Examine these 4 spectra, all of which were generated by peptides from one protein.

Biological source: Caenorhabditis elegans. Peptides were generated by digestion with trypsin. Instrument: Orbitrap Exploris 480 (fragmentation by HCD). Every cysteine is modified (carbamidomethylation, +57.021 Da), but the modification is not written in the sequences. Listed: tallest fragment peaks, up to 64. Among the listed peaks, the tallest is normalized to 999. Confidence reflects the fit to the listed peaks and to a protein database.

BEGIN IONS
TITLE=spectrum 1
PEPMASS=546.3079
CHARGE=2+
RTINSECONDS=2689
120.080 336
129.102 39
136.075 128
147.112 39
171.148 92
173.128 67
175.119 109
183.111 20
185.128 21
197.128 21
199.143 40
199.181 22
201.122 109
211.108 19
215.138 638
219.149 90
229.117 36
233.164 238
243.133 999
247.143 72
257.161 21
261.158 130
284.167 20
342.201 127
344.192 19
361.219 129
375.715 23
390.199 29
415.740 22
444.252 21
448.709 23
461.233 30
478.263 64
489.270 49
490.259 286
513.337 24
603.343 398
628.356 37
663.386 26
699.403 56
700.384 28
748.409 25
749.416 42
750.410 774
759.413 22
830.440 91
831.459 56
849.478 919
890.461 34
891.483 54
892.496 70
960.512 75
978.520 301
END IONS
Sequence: IEVFLESVR
Assignment confidence: 0.99
Identified fragments: 243.133 is b2, 849.478 is y7, 750.410 is y6, 215.138 is a2, 603.343 is y5, 120.080 is imm. F, 978.520 is y8, 490.259 is y4, 233.164 is internal FL-CO, 261.158 is internal FL, 361.219 is y3, 342.201 is b3, 175.119 is y1, 201.122 is internal EV-CO, 219.149 is internal VF-CO, 960.512 is y8-H2O, 247.143 is internal VF, 489.270 is b4, 229.117 is internal EV, 390.199 is internal FLE, 257.161 is y2-NH3, 211.108 is internal EV-H2O, 344.192 is y3-NH3

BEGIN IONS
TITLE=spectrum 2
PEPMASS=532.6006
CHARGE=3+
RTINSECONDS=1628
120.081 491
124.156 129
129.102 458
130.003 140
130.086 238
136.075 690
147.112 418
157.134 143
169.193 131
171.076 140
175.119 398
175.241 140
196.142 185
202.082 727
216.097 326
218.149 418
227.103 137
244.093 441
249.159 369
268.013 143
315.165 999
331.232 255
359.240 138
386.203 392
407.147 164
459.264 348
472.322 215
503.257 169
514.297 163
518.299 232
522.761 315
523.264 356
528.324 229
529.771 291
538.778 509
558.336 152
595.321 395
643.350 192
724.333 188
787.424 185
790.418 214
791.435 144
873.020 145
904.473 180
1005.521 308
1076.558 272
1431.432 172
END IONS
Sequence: NEYIATNFDQKPR
Assignment confidence: 0.99
Identified fragments: 136.075 is imm. Y, 538.778 is y9++, 120.081 is imm. F, 244.093 is b2, 175.119 is y1, 595.321 is y10++, 216.097 is a2, 1005.521 is y8, 529.771 is y9-H2O++, 1076.558 is y9, 528.324 is y4, 790.418 is y6, 643.350 is y5, 904.473 is y7, 503.257 is y8++

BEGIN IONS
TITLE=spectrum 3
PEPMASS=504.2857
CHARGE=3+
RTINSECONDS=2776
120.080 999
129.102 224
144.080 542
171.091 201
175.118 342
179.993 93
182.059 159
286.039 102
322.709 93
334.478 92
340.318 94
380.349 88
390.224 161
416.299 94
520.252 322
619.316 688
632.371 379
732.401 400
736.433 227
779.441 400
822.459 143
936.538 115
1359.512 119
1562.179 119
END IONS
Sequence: TRFDVLFESLKR
Assignment confidence: 0.99
Identified fragments: 120.080 is imm. F, 619.316 is b5, 732.401 is b6, 779.441 is y6, 632.371 is y5, 175.118 is y1, 520.252 is b4, 390.224 is y6++, 416.299 is y3

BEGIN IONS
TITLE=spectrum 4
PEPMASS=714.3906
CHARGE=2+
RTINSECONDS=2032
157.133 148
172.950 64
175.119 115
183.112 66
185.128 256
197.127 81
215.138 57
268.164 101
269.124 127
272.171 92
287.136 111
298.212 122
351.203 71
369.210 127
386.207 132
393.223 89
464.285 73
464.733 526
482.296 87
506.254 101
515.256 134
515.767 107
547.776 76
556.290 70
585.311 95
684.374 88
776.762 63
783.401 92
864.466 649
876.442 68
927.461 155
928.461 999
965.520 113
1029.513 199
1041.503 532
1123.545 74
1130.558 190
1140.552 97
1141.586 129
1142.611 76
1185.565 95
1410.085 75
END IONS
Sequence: LALTTPM[Oxidation]VAQNPR
Assignment confidence: 0.99
Identified fragments: 928.461 is y8, 864.466 is y8-CH4SO, 464.733 is y8++, 185.128 is b2, 1029.513 is y9, 1130.558 is y10, 157.133 is a2, 515.256 is y9++, 298.212 is b3, 175.119 is y1, 965.520 is y9-CH4SO, 506.254 is y9-H2O++, 585.311 is y5, 272.171 is y2, 684.374 is y6, 482.296 is b5-H2O, 197.127 is internal LT-H2O, 215.138 is internal LT

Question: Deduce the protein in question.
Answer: Insulin-degrading enzyme (CELE_F44E7.4, O16249).

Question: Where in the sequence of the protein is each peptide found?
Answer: NEYIATNFDQKPR (553-565), LALTTPMVAQNPR (601-613), TRFDVLFESLKR (698-709), IEVFLESVR (905-913).

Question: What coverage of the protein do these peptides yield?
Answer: covered=47; length=1067 residues; coverage=4%